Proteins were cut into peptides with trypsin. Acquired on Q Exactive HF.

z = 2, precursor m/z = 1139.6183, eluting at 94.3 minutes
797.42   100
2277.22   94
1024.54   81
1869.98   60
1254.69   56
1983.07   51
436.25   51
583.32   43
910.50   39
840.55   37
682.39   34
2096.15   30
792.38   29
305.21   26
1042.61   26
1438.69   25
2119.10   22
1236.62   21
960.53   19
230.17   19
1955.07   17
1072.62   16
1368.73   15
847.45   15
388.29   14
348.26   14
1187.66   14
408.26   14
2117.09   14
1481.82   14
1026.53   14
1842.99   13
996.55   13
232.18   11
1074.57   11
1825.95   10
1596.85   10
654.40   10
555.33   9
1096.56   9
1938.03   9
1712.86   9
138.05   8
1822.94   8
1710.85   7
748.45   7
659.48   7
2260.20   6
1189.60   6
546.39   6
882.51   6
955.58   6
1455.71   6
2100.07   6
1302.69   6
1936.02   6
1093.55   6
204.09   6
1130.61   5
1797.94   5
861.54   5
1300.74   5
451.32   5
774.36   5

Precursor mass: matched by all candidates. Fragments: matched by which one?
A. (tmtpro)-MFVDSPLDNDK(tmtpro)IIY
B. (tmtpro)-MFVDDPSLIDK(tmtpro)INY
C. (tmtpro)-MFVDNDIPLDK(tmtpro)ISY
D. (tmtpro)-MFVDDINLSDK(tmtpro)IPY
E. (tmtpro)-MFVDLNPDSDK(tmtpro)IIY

E, (tmtpro)-MFVDLNPDSDK(tmtpro)IIY. Matching the b and y ions to the spectrum gives 10 for A, 7 for B, 9 for C, 7 for D and 16 for E.

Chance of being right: 0.99
Fragment assignments: 840.55 [y4] | 955.58 [y5] | 1042.61 [y6] | 1254.69 [y8] | 1368.73 [y9] | 1481.82 [y10] | 1596.85 [y11] | 1842.99 [y13] | 436.25 [b1] | 583.32 [b2] | 682.39 [b3] | 797.42 [b4] | 910.50 [b5] | 1024.54 [b6] | 1236.62 [b8] | 1438.69 [b10] | 1825.95 [y13-NH3] | 408.26 [a1] | 555.33 [a2] | 654.40 [a3] | 882.51 [a5] | 996.55 [a6] | 1130.61 [p-H2O²⁺] | 546.39 [internal-K(tmtpro)I] | 659.48 [internal-K(tmtpro)II] | 748.45 [internal-SDK(tmtpro)I] | 847.45 [internal-PDSDK(tmtpro)] | 960.53 [internal-PDSDK(tmtpro)I] | 305.21 [whole tag]